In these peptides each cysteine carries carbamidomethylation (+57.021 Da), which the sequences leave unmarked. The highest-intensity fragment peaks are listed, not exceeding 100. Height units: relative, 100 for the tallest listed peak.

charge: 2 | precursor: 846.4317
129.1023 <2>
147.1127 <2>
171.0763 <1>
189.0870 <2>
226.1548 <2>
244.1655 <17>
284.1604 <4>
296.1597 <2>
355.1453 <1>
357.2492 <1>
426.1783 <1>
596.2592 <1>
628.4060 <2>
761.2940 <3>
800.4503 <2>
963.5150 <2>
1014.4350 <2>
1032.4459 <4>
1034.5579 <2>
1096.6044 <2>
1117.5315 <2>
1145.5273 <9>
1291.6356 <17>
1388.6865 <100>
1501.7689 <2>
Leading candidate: ACQHVILAYLNFDK (prob. 0.60)
Precursor neutral mass: 1690.849 Da
Assigned peaks: 129.1023 -> y1-H2O | 147.1127 -> y1 | 596.2592 -> b5 | 1096.6044 -> y9

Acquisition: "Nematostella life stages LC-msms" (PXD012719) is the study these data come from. Sample organism: Nematostella vectensis. Proteins were digested with trypsin. Note that the instrument was Q Exactive. Fragment m/z values are singly charged equivalents where a charge could be assigned, and as recorded otherwise.